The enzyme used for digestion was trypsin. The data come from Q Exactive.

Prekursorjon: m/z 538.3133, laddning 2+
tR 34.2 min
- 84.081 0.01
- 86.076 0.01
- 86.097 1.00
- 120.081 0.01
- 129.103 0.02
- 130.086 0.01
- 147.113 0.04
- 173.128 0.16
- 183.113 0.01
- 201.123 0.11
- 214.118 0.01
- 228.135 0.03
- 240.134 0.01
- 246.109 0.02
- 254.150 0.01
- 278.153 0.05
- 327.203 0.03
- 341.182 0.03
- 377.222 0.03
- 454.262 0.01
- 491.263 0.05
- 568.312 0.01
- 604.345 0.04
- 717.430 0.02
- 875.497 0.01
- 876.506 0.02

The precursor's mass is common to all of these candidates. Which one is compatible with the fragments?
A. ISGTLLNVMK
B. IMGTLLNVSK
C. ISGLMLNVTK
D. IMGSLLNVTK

A - ISGTLLNVMK. A count of matched b and y ions gives 8 for A, 1 for B, 3 for C and 1 for D.

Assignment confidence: 0.99
Ions assigned: {"86.097": "immonium L/I", "173.128": "a2", "201.123": "b2", "491.263": "y4", "278.153": "y2", "147.113": "y1", "604.345": "y5", "377.222": "y3", "327.203": "int(LNV)", "228.135": "int(LN)", "341.182": "b4-H2O", "129.103": "y1-H2O", "717.430": "y6", "246.109": "int(SGT)", "130.086": "y1-NH3", "84.081": "immonium K-NH3", "214.118": "int(NV)", "454.262": "b5-H2O", "240.134": "b3-H2O", "183.113": "b2-H2O", "875.497": "y8"}